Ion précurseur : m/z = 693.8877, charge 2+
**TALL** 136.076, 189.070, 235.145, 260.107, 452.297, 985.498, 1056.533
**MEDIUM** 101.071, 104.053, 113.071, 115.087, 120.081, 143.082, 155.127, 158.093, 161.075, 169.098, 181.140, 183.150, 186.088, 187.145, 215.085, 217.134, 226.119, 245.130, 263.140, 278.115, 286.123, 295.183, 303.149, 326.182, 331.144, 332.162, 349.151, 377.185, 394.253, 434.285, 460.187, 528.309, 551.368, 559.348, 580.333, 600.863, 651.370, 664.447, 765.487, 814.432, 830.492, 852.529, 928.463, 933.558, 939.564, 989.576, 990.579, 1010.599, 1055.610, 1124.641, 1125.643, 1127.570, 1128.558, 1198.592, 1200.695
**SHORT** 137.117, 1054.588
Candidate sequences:
- VYNASSTIVPSLK(+8.01) (prob. 0.99)
Modifications: a heavy SILAC label on K13
Mass error: -2.7 ppm
Explained intensity: 34%
Organism: Homo sapiens
Neutral mass: 1385.761 Da
Matched peaks: imm. Y 136.076, y1-H2O 137.117, y1 155.127, a2 235.145, b2-H2O 245.130, b2 263.140, internal YNA 349.151, b3 377.185, y4-H2O 434.285, y4 452.297, y5 551.368, y6 664.447, y8 852.529, y9 939.564, y10 1010.599, y11 1124.641, y11 isotope 1125.643

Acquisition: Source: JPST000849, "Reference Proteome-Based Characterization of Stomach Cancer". The biological material was derived from Homo sapiens. Conditions of this sample: strain: MKN-74; material: cells; health: stomach cancer; fraction: fraction 7. Proteins were proteolysed with trypsin. Tandem mass spectra were obtained on Q Exactive by means of HCD fragmentation.